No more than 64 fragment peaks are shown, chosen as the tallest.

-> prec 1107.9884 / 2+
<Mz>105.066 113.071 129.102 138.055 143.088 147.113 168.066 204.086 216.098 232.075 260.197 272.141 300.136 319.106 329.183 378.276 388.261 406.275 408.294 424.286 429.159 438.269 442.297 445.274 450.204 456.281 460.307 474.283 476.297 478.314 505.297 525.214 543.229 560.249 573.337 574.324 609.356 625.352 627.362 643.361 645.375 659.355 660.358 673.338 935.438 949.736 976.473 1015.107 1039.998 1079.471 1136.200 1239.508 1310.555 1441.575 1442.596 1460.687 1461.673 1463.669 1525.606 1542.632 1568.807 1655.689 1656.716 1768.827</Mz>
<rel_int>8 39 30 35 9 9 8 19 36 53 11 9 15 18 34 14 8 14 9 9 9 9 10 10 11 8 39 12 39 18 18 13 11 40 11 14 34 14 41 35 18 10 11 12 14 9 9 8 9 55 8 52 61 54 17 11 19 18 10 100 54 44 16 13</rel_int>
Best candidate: (+43.01)-GMSQLITMAC(+57.02)GSC(+57.02)SNENALK - 99%
Mods: carbamylation on the N-terminus, carbamidomethylation on C10 and carbamidomethylation on C13
Calculated mass: 2213.9537 Da
Mass error: +3.8 ppm
Taxon: Homo sapiens
Neutral mass: 2213.962 Da
Fragment assignments:
147.113 → y1
260.197 → y2
445.274 → y4
574.324 → y5
935.438 → y8
1079.471 → y10
1239.508 → y11
1310.555 → y12
1441.575 → y13
1542.632 → y14
1655.689 → y15
1768.827 → y16
232.075 → b2
319.106 → b3
560.249 → b5
673.338 → b6
976.473 → b9
129.102 → y1-H2O
1525.606 → y14-NH3
429.159 → b4-H2O
543.229 → b5-NH3
216.098 → internal-SQ
329.183 → internal-SQL
456.281 → internal-QLIT

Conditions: Taxonomy: Homo sapiens. Experimental condition: material: liver tissue; method: LC-MS/MS, Q Exactive HF. Protein digestion was performed with trypsin. Fragmentation = HCD.